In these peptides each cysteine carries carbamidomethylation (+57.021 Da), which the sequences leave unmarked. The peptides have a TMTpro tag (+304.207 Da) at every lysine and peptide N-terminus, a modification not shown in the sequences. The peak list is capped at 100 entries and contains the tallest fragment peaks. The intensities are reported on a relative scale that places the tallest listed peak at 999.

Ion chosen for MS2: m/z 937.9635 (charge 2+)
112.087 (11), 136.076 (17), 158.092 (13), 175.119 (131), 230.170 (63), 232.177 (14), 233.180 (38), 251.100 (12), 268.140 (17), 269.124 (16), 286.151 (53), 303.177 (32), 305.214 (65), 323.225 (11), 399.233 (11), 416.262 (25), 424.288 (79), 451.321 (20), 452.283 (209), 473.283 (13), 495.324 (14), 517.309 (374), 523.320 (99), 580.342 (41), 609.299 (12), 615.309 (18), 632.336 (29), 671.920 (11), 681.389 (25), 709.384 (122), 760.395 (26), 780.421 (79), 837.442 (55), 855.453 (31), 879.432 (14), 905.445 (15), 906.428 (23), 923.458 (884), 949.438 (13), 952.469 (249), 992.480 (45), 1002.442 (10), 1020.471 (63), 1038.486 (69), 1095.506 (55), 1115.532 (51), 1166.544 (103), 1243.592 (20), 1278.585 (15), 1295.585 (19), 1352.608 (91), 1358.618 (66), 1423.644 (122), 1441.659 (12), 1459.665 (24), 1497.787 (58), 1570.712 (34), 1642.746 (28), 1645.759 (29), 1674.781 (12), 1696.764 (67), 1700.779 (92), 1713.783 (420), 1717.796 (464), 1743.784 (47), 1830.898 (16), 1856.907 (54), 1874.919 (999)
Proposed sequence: FAGEAGN[+0.9840]YQDTIQR
ID confidence: confident, 99%
Molecular formula: C75[13C]7H124N20[15N]2O28
Mass error: -0.3 ppm
Peak assignments:
112.087 imm. R-NH3
136.076 imm. Y
158.092 y1-NH3+
175.119 y1+
286.151 y2-NH3+
303.177 y2+
305.214 cleaved tag
399.233 y3-NH3+
416.262 y3+
424.288 a1+
452.283 b1+
495.324 a2+
517.309 y4+
523.320 b2+
580.342 b3+
615.309 y5-NH3+
632.336 y5+
681.389 a4+
709.384 b4+
760.395 y6+
780.421 b5+
837.442 b6+
905.445 y7-H2O+
906.428 y7-NH3+
923.458 y7+
952.469 b7+
1020.471 y8-H2O+
1038.486 y8+
1095.506 y9+
1115.532 b8+
1166.544 y10+
1243.592 b9+
1295.585 y11+
1352.608 y12+
1358.618 b10+
1423.644 y13+
1441.659 b11-H2O+
1459.665 b11+
1874.919 precursor+

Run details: Sampled organism(s): Python bivittatus. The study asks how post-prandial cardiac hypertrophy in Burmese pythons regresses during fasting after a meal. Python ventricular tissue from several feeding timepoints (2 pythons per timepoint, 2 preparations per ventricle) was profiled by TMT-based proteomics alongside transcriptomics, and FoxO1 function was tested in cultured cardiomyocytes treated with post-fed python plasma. Experimental condition: material: heart ventricle tissue; mixed: pooled feeding timepoints (TMT multiplex). Protease used: trypsin. Instrument of acquisition: Q Exactive HF-X. Processing: isotope clusters collapsed and converted to charge 1; other peaks left as measured.